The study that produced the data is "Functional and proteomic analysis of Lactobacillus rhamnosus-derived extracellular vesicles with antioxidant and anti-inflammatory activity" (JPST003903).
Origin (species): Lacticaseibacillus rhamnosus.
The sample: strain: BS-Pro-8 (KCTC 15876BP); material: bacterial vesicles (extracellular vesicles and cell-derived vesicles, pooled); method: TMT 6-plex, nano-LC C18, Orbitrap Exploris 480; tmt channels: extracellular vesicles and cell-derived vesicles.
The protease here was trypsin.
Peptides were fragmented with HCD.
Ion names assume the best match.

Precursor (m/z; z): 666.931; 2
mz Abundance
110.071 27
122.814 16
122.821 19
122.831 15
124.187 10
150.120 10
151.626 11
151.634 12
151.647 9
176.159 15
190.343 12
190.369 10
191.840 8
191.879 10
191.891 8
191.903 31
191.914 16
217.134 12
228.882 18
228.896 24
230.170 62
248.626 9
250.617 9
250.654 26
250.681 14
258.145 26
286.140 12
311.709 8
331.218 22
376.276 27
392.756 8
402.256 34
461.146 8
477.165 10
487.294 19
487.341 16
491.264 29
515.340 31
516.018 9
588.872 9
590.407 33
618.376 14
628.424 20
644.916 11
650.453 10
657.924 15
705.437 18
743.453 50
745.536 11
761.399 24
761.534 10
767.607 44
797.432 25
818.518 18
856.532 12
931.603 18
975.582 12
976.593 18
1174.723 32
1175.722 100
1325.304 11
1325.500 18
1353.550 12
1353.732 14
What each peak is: y1 +K(tmt) 376.28 | y3 +LT 590.41 | y4 +D 705.44 | y5 +L 818.52 | y6 +L 931.60 | b1 +(tmt)-T 331.22 | b2 +A 402.26 | b3 +L 515.34 | b4 +L 628.42 | b5 +D 743.45 | b6 +L 856.53 | a3 487.34 | p-H2O²⁺ 657.92 | cleaved tag 230.17
ID: (tmt)-TALLDLTK(tmt), 99%
Modified residues: a TMT 6/10/11-plex tag on the N-terminus and a TMT 6/10/11-plex tag on K8 | Calculated mass: 1331.8430 Da | Stretches of unproven order: none